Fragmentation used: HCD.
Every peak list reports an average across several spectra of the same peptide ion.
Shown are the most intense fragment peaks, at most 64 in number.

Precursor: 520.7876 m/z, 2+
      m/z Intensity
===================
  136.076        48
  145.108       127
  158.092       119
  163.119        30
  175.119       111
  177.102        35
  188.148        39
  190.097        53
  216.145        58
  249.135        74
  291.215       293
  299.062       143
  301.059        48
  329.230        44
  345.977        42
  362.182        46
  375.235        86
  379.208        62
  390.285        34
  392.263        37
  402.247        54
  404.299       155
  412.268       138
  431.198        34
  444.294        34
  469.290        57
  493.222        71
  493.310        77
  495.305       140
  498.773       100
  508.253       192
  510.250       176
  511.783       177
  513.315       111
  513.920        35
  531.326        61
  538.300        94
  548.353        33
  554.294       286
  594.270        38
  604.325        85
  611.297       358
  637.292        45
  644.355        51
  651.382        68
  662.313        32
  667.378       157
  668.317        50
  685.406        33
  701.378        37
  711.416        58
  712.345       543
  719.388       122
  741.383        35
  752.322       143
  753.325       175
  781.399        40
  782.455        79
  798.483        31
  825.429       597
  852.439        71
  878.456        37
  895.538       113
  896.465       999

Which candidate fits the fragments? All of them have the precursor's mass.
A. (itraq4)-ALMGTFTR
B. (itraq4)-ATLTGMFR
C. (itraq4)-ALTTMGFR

(itraq4)-ALTTMGFR, choice C.

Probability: 99%
Marked peaks:
825.43 → y7
712.35 → y6
611.30 → y5
511.78 → prec-H2O++
510.25 → y4
412.27 → b3-H2O
145.11 → tag ion
719.39 → b6
158.09 → y1-NH3
513.32 → b4-H2O
175.12 → y1
493.22 → y4-NH3
379.21 → y3
531.33 → b4
216.15 → b1
644.36 → b5-H2O
362.18 → y3-NH3
329.23 → b2
594.27 → y5-NH3
701.38 → b6-H2O